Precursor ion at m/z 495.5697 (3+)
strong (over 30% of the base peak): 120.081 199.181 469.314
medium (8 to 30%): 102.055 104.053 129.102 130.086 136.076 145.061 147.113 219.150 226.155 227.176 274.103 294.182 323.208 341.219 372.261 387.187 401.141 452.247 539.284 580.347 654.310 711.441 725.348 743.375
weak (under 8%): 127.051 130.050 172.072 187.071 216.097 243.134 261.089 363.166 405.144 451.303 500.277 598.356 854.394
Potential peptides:
1. IISGEMEADSGTFK | 0.99
Modifications: none; Calculated monoisotopic mass: 1483.6865 Da; Error: +0.5 ppm; Bond coverage: 9 of 13; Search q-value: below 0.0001; Source protein: Uncharacterized ABC transporter ATP-binding protein YkpA (ykpA, O31716); Residues: 364-377; Measured neutral mass: 1483.687 Da; Order taken from the database: S3-E5, G11-T12
Matched peaks:
147.113,y1
294.182,y2
452.247,y4
539.284,y5
654.310,y6
725.348,y7
854.394,y8
227.176,b2
500.277,b5
129.102,y1-H2O
130.086,y1-NH3
199.181,a2
127.051,int SG-H2O
145.061,int SG
187.071,int GE
261.089,int EM
274.103,int SGE
387.187,int ISGE
405.144,int SGEM
102.055,imm E
104.053,imm M
120.081,imm F

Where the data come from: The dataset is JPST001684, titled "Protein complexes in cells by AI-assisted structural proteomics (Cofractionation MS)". Origin (species): Bacillus subtilis subsp. subtilis str. 168. The sample: strain: 168. Enzyme used for proteolysis: trypsin. Spectra from Q Exactive.